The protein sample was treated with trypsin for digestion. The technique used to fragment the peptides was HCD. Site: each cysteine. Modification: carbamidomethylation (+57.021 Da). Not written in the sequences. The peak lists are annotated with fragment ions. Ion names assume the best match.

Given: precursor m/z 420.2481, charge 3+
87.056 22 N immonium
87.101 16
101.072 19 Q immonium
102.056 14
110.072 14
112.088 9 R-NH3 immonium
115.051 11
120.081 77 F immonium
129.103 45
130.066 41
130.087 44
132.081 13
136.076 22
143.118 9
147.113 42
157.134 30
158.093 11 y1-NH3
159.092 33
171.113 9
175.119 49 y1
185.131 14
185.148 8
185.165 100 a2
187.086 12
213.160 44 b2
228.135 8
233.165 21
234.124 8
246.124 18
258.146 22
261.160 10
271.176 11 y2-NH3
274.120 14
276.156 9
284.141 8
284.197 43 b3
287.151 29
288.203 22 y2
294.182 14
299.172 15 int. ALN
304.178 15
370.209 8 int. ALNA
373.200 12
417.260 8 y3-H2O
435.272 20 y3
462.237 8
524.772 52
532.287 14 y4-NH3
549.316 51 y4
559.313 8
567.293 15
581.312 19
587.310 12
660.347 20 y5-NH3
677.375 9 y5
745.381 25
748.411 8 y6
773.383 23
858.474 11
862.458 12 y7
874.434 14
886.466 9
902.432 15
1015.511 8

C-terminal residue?
R = arginine.

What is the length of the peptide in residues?
11 amino acid residues.

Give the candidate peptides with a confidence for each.
1) IVALNAQNFLR (confidence 99%)

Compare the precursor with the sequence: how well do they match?
The calculated value is m/z 420.2471, and the resulting error is +2.5 ppm.

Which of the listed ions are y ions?
y1, y2, y3, y4, y5, y6 and y7.

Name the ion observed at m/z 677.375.
m/z 677.375 is assigned as y5, that is, the last 5 residues (QNFLR), charge 1+.

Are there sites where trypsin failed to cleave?
No, none.